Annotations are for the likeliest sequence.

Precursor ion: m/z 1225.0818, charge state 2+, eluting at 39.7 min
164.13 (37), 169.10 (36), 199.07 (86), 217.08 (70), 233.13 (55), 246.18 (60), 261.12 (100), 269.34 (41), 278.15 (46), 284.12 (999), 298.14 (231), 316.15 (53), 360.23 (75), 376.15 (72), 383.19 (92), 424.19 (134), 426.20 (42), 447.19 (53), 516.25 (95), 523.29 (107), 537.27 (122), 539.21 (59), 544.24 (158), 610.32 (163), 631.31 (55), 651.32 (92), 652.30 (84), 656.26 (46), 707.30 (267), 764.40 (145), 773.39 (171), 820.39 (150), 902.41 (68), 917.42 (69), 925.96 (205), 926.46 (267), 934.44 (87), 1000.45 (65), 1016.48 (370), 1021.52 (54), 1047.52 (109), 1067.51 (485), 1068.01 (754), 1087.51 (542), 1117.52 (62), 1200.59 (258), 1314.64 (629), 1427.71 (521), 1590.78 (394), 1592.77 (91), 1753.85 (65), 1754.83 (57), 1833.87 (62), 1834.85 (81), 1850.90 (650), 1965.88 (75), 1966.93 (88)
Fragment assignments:
ion	m/z
internal PA	169.10
b(2)-H2O	199.07
b(2)	217.08
internal PY-CO	233.13
y(2)	246.18
internal PY	261.12
internal PAD	284.12
b(3)-H2O	298.14
b(3)	316.15
y(3)	360.23
internal DPY	376.15
internal VPAD	383.19
internal PYY	424.19
internal ADPY	447.19
y(4)	523.29
internal PYYL	537.27
internal DPYY	539.21
internal PADPY	544.24
y(5)	610.32
internal PYYLN	651.32
internal PADPYY	707.30
internal PYYLNL	764.40
y(6)	773.39
y(15)++	925.96
y(15)++ iso1	926.46
y(8)	1016.48
y(18)++	1067.51
y(18)++ iso1	1068.01
y(9)	1087.51
b(10)-H2O	1117.52
y(10)	1200.59
y(11)	1314.64
y(12)	1427.71
y(13)	1590.78
y(14)	1753.85
y(15)-NH3	1833.87
y(15)	1850.90
Proposed peptide: DTVPADPYYLNLANEYSYNVK 99%
Modified residues: none
Mass error: +0.2 ppm
Intensity explained: 86%
Taxon: Ferrimicrobium acidiphilum
Precursor neutral mass: 2448.149 Da
Cleavage: one end was not made by the enzyme

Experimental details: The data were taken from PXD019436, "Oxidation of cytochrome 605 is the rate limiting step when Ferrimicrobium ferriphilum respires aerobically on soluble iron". The sample under study is from Ferrimicrobium acidiphilum DSM 19497. Experimental condition: strain: DSM 19497; material: cells. The enzyme used for digestion was trypsin. The measurements used Orbitrap Fusion as the mass spectrometer and HCD for fragmentation.